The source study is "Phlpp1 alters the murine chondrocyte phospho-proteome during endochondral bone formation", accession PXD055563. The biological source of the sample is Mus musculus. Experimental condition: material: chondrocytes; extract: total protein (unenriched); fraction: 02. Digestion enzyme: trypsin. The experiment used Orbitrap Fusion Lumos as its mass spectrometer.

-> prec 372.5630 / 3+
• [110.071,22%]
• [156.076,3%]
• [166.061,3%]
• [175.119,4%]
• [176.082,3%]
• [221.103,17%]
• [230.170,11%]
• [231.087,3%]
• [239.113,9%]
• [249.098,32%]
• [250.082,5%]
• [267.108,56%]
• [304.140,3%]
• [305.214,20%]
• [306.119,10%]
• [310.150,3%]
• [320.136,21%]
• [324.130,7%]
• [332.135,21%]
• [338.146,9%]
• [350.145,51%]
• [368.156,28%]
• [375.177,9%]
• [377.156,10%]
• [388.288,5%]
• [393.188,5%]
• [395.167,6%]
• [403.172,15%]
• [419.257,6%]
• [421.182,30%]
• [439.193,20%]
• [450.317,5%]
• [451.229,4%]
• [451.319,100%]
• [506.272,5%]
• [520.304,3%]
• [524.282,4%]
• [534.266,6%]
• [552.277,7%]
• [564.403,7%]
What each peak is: 451.32 -> y1+, 564.40 -> y2+, 267.11 -> b2+, 368.16 -> b3+, 439.19 -> b4+, 552.28 -> b5+, 249.10 -> b2-H2O+, 350.15 -> b3-H2O+, 421.18 -> b4-H2O+, 534.27 -> b5-H2O+, 239.11 -> a2+, 524.28 -> a5+, 310.15 -> internal HTA, 110.07 -> imm. H, 305.21 -> cleaved tag
Best match: EHTALLK[TMTpro] - 0.99
Elemental formula: C44[13C]7H87N11[15N]2O14
Monoisotopic mass: 1114.6671 Da
Precursor error: +0.1 ppm
Bonds covered: 5 of 6
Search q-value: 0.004
Protein match: Large ribosomal subunit protein eL33 (Rpl35a, O55142)
Residues: 23-29
Species: Mus musculus
Neutral mass: 1114.667 Da